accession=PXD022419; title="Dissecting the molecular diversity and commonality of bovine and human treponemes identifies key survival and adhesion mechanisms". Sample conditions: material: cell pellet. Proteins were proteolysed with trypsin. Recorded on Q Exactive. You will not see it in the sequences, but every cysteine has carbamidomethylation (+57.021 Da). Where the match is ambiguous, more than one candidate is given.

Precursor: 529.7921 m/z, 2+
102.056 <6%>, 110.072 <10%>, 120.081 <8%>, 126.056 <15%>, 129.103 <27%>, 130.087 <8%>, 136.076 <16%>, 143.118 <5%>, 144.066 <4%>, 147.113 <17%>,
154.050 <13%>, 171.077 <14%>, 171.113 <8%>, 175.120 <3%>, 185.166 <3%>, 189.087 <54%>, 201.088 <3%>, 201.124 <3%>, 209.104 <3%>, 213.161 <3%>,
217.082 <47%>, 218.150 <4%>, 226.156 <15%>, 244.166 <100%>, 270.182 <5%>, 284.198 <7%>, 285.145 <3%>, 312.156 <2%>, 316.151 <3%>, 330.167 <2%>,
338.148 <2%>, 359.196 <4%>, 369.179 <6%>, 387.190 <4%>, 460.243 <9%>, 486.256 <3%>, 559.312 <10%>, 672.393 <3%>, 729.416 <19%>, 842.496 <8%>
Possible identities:
1) SELGLVTDPK, probability 0.99
Modified residues: none
Molecular formula: C46H79N11O17
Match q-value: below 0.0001
Precursor neutral mass: 1057.570 Da
Fragment ions: 147.113 y1 +K; 244.166 y2 +P; 359.196 y3 +D; 460.243 y4 +T; 559.312 y5 +V; 672.393 y6 +L; 729.416 y7 +G; 842.496 y8 +L; 217.082 b2 +SE; 330.167 b3 +L; 387.190 b4 +G; 129.103 y1-H2O; 130.087 y1-NH3; 226.156 y2-H2O; 312.156 b3-H2O; 369.179 b4-H2O; 189.087 a2; 143.118 internal-LG-CO; 171.113 internal-LG; 185.166 internal-LV-CO; 201.124 internal-VT; 213.161 internal-LV; 270.182 internal-GLV; 284.198 internal-LGL; 316.151 internal-VTD; 102.056 imm. E